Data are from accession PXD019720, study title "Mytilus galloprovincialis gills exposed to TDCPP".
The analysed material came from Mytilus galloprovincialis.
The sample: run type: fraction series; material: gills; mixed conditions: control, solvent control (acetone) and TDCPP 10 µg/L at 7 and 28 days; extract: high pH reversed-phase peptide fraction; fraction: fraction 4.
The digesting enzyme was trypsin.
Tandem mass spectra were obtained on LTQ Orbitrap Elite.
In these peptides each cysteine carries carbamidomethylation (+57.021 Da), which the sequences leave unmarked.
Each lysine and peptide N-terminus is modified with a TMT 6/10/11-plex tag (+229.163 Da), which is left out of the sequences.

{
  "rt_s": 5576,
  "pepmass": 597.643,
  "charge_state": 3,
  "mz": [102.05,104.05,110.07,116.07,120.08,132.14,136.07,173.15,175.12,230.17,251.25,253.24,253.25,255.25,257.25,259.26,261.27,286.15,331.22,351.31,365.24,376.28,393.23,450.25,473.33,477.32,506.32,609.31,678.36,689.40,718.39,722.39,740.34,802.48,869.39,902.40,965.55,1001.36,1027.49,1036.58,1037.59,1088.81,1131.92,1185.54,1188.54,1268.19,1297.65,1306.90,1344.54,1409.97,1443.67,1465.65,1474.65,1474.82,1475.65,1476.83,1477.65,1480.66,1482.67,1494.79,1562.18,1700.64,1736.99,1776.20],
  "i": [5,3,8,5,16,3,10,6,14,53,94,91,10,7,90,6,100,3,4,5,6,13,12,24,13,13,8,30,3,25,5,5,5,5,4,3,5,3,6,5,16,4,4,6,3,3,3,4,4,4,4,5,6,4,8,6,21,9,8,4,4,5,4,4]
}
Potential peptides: {"TYDMEKDFQR": 0.90}
PTMs: only the fixed ones; Formula: C73[13C]8H125N17[15N]2O24S; Bonds covered: 7 of 9; From protein: Mitochondrial cytochrome c oxidase subunit VIc/VIIs domain-containing protein (MGAL_10B042912, A0A8B6G918); Observed mass: 1789.907 Da
Labelled peaks:
  102.05 Imm-E
  104.05 Imm-M
  120.08 Imm-F
  136.07 Imm-Y
  175.12 y1
  230.17 tag ion
  286.15 y2-NH3
  331.22 b1
  450.25 y3
  609.31 b3
  740.34 b4
  869.39 b5
  1297.65 y8
  1443.67 y9-NH3